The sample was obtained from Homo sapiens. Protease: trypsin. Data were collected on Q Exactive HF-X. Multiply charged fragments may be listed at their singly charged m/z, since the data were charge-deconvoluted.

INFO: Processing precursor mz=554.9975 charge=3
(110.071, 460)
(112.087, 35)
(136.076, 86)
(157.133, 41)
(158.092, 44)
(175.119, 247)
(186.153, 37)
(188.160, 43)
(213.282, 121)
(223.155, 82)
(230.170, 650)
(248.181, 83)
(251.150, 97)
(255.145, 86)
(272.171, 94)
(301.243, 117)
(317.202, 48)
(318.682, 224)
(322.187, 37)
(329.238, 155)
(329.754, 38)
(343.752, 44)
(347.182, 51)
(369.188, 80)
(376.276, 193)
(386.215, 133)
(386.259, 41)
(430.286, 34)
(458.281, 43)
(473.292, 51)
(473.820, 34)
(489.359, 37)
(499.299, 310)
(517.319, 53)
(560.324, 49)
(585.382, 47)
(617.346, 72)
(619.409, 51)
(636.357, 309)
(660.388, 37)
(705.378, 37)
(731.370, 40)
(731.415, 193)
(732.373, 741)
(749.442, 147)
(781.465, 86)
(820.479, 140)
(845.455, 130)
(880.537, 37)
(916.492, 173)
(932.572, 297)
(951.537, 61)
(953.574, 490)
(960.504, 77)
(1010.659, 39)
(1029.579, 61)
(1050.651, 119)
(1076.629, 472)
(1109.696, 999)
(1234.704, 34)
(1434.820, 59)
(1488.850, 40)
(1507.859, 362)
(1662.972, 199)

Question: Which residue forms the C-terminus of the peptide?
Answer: Residue: arginine (R).

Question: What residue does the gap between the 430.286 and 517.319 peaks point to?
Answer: Measured gap 87.033 versus residue mass 87.032: a match to serine (S).

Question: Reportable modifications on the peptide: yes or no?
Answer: Yes; a TMT 6/10/11-plex tag on the N-terminus and a TMT 6/10/11-plex tag on K10.

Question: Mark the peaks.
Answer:
| m/z | ion |
|---|---|
| 112.09 | imm. R-17 |
| 158.09 | y1-17 |
| 175.12 | y1 |
| 230.17 | intact tag |
| 317.20 | b1 |
| 430.29 | b2 |
| 458.28 | y6-17^2+ |
| 517.32 | b3 |
| 619.41 | y3 |
| 731.42 | b5 |
| 932.57 | y6 |
| 1029.58 | y7-18 |
| 1662.97 | precursor |

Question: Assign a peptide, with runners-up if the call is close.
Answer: [TMT6plex]-SISVDLAESK[TMT6plex]R (confidence 0.99)

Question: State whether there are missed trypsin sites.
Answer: Total missed: 1 (after K10).

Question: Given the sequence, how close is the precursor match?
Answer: Calculation gives m/z 554.9979, hence an error of -0.7 ppm.